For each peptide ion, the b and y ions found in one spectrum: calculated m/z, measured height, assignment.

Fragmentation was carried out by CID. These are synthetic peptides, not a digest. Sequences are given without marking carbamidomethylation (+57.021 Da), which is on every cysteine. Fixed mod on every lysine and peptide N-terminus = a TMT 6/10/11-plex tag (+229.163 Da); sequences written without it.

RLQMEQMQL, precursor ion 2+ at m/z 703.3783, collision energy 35
```
(260.16;2) [y2]
(386.27;2) [b1]
(444.25;9) [b5^2]
(499.36;2) [b2]
(508.28;13) [b6^2]
(519.26;1) [y4]
(573.80;18) [b7^2]
(627.41;4) [b3]
(637.83;100) [b8^2]
(648.30;10) [y5]
(758.45;2) [b4]
(887.50;8) [b5]
(1015.56;8) [b6]
(1146.60;9) [b7]
```

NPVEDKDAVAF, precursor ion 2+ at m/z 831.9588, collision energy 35
```
(344.21;19) [b1]
(441.27;2) [b2]
(497.77;2) [y7^2]
(522.26;1) [y5]
(540.33;3) [b3]
(571.33;5) [b6^2]
(611.83;1) [y9^2]
(628.85;62) [b7^2]
(660.36;1) [y10^2]
(664.37;48) [b8^2]
(669.38;8) [b4]
(713.90;100) [b9^2]
(749.42;87) [b10^2]
(784.40;40) [b5]
(879.51;28) [y6]
(994.54;8) [y7]
(1123.58;3) [y8]
(1222.65;1) [y9]
(1319.70;24) [y10]
```

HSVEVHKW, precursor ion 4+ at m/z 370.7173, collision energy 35
```
(184.12;10) [b1^2]
(205.10;13) [y1]
(227.63;4) [b2^2]
(233.81;1) [y3^3]
(277.17;3) [b3^2]
(281.68;2) [y2^2]
(306.84;26) [b6^3]
(341.69;19) [b4^2]
(342.87;2) [y6^3]
(350.21;7) [y3^2]
(391.22;4) [b5^2]
(399.74;29) [y4^2]
(425.92;100) [b7^3]
(454.26;4) [b2]
(459.75;12) [b6^2]
(464.27;40) [y5^2]
(513.80;14) [y6^2]
(553.33;1) [b3]
(557.32;14) [y7^2]
(562.36;20) [y2]
(682.37;3) [b4]
(781.44;3) [b5]
```

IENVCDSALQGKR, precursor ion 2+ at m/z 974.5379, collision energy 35
```
(343.25;7) [b1]
(472.30;15) [b2]
(494.81;9) [y7^2]
(532.38;2) [y2]
(586.34;20) [b3]
(589.40;7) [y3]
(632.34;1) [y9^2]
(681.87;2) [y10^2]
(685.41;15) [b4]
(717.46;6) [y4]
(738.89;14) [y11^2]
(803.41;5) [y12^2]
(830.54;7) [y5]
(845.44;7) [b5]
(887.48;13) [b12^2]
(901.58;6) [y6]
(960.47;64) [b6]
(988.61;100) [y7]
(1047.50;5) [b7]
(1103.64;9) [y8]
(1118.53;7) [b8]
(1231.62;7) [b9]
(1263.67;18) [y9]
(1359.68;6) [b10]
(1362.74;7) [y10]
(1416.70;2) [b11]
(1476.78;12) [y11]
(1605.82;10) [y12]
(1773.96;9) [b12]
```

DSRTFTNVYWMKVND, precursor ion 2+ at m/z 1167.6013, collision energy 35
```
(345.20;1) [b1]
(642.34;2) [y8^2]
(657.34;1) [b9^2]
(689.38;2) [b4]
(704.41;3) [y4]
(823.42;1) [y11^2]
(835.45;4) [y5]
(836.45;1) [b5]
(873.94;2) [y12^2]
(994.53;14) [b12^2]
(995.51;100) [y14^2]
(1021.53;6) [y6]
(1044.06;9) [b13^2]
(1051.54;3) [b7]
(1101.08;43) [b14^2]
(1150.61;21) [b8]
(1184.60;4) [y7]
(1313.67;3) [b9]
(1397.71;1) [y9]
(1498.76;1) [y10]
(1499.75;2) [b10]
(1630.79;2) [b11]
(1645.82;1) [y11]
(1990.01;1) [y14]
```

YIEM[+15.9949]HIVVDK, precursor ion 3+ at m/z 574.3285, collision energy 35
```
(376.28;22) [y1]
(393.23;1) [b1]
(460.23;83) [b5^2]
(470.29;5) [y6^2]
(491.30;20) [y2]
(506.32;3) [b2]
(516.77;100) [b6^2]
(543.81;16) [y7^2]
(566.31;44) [b7^2]
(590.37;39) [y3]
(615.84;18) [b8^2]
(635.36;11) [b3]
(673.35;9) [b9^2]
(689.44;86) [y4]
(782.40;9) [b4]
(802.52;7) [y5]
(919.45;7) [b5]
```

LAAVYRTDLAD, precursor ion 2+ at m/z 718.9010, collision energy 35
```
(343.25;11) [b1]
(414.29;8) [b2]
(452.28;6) [b6^2]
(485.33;16) [b3]
(502.81;2) [b7^2]
(560.32;100) [b8^2]
(584.40;20) [b4]
(616.86;29) [b9^2]
(652.38;55) [b10^2]
(690.34;5) [y6]
(747.46;8) [b5]
(853.41;7) [y7]
(952.47;7) [y8]
(1023.51;15) [y9]
(1094.55;29) [y10]
(1119.64;1) [b8]
(1232.72;1) [b9]
```

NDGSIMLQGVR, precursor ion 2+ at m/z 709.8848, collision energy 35
```
(331.21;3) [y3]
(344.21;9) [b1]
(459.27;75) [y4]
(516.26;3) [b3]
(572.35;5) [y5]
(603.29;12) [b4]
(703.39;7) [y6]
(716.38;9) [b5]
(816.48;6) [y7]
(847.42;24) [b6]
(903.51;5) [y8]
(960.53;100) [y9]
(1075.56;14) [y10]
(1088.56;13) [b8]
(1145.58;8) [b9]
(1244.65;13) [b10]
```

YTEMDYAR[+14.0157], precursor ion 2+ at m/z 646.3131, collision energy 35
```
(189.13;3) [y1]
(260.17;1) [y2]
(393.23;7) [b1]
(423.24;62) [y3]
(450.20;1) [y7^2]
(494.28;3) [b2]
(538.26;1) [y4]
(623.32;15) [b3]
(669.30;9) [y5]
(754.36;5) [b4]
(798.35;4) [y6]
(869.39;100) [b5]
(899.39;17) [y7]
(1032.45;15) [b6]
(1103.49;18) [b7]
```

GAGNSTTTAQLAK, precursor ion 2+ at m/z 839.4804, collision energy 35
```
(287.19;13) [b1]
(358.23;20) [b2]
(376.28;100) [y1]
(415.25;15) [b3]
(447.31;89) [y2]
(529.29;47) [b4]
(531.82;2) [y8^2]
(560.40;74) [y3]
(616.33;40) [b5]
(632.36;2) [y10^2]
(660.87;3) [y11^2]
(688.46;66) [y4]
(696.39;3) [y12^2]
(717.37;41) [b6]
(759.49;67) [y5]
(818.42;45) [b7]
(860.54;45) [y6]
(919.47;50) [b8]
(961.59;65) [y7]
(990.51;54) [b9]
(1062.64;37) [y8]
(1118.56;89) [b10]
(1149.67;43) [y9]
(1231.65;77) [b11]
(1263.71;11) [y10]
(1302.69;94) [b12]
(1320.73;55) [y11]
(1391.77;13) [y12]
```